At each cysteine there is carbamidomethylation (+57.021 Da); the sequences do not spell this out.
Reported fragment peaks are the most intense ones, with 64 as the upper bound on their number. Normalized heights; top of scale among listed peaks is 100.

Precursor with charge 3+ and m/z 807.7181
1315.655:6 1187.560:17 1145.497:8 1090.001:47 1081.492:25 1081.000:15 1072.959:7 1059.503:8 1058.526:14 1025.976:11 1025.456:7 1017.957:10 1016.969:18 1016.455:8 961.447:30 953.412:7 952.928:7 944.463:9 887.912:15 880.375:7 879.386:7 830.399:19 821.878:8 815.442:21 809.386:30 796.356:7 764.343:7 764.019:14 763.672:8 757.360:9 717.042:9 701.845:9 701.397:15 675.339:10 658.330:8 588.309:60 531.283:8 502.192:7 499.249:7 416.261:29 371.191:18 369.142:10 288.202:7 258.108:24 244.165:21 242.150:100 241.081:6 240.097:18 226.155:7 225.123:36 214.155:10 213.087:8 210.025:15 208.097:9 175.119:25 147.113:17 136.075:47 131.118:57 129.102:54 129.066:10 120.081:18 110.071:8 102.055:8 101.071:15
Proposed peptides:
1. LQEQFDEQSKENENIGDQLR picked at isotope +1, probability 0.90
Modifications: none
Formula: C100H158N30O40
Theoretical neutral mass: 2419.1252 Da
Matched intensity: 60%
Cleavages seen: 16 of 19
Source protein: Golgin subfamily B member 1 (GOLGB1, Q14789)
Organism: Homo sapiens
Neutral mass: 2420.132 Da (M+1 peak)
Order taken from the database: L1-Q2, E7-Q8, N12-E13
Labelled peaks: 101.071 = Q immonium | 102.055 = E immonium | 120.081 = F immonium | 175.119 = y1 | 214.155 = a2 | 225.123 = b2-NH3 | 240.097 = QE-H2O internal | 242.150 = b2 | 258.108 = QE internal | 288.202 = y2 | 371.191 = b3 | 416.261 = y3 | 499.249 = b4 | 531.283 = y4 | 588.309 = y5 | 658.330 = y11++ | 701.397 = y6 | 701.845 = y12++ | 757.360 = y13-NH3++ | 815.442 = y7 | 821.878 = y14-NH3++ | 830.399 = y14++ | 887.912 = y15++ | 952.928 = y16-NH3++ | 961.447 = y16++ | 1016.969 = y17-NH3++ | 1058.526 = y9 | 1081.000 = y18-H2O++ | 1081.492 = y18-NH3++ | 1090.001 = y18++ | 1187.560 = y10 | 1315.655 = y11

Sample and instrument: Sample organism: Homo sapiens. Sample conditions: strain: primary erythroid progenitor (CFU-E) cells; material: whole cell lysate; clinical group: healthy donor; treatment: unstimulated, growth factor deprived; method: label-free LC-MS/MS, Q Exactive. Peptides were generated by digestion with trypsin. Fragmentation = HCD.